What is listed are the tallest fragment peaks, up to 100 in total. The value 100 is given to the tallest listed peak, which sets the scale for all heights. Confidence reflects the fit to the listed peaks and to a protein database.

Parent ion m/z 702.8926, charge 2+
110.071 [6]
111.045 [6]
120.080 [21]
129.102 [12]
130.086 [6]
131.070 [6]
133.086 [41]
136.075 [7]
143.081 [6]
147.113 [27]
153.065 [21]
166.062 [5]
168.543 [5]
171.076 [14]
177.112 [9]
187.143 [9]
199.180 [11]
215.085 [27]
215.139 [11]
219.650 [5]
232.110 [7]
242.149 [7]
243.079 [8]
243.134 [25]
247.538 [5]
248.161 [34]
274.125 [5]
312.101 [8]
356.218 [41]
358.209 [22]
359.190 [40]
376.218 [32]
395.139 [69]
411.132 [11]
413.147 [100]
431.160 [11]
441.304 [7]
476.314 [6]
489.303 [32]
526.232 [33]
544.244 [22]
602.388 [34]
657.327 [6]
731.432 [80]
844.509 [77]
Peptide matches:
1. C[+57.0215]VSTLLELIQTK (prob. 99%)
Mods: carbamidomethylation on C1 | Molecular formula: C61H109N15O20S | Calculated mass: 1403.7694 Da | Mass error: +0.9 ppm | Matched intensity: 45% | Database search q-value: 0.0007
Labelled peaks:
| m/z | ion |
|---|---|
| 129.102 | y1-H2O |
| 130.086 | y1-NH3 |
| 147.113 | y1 |
| 232.110 | a2 |
| 248.161 | y2 |
| 356.218 | int LLE |
| 358.209 | y3-H2O |
| 359.190 | y3-NH3 |
| 376.218 | y3 |
| 489.303 | y4 |
| 602.388 | y5 |
| 731.432 | y6 |
| 844.509 | y7 |

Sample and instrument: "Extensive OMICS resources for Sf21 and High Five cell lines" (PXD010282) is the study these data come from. Species in the dataset: Spodoptera frugiperda and Trichoplusia ni. Sample details: strain: Sf21; material: cells; extract: tryptic peptides, high pH reversed-phase prefractionated; method: MaxQuant Andromeda peak list, HCD FTMS. Proteins were subjected to digestion with trypsin. Peaks come from MaxQuant's processed lists, in which most multiply charged fragments are given as 1+.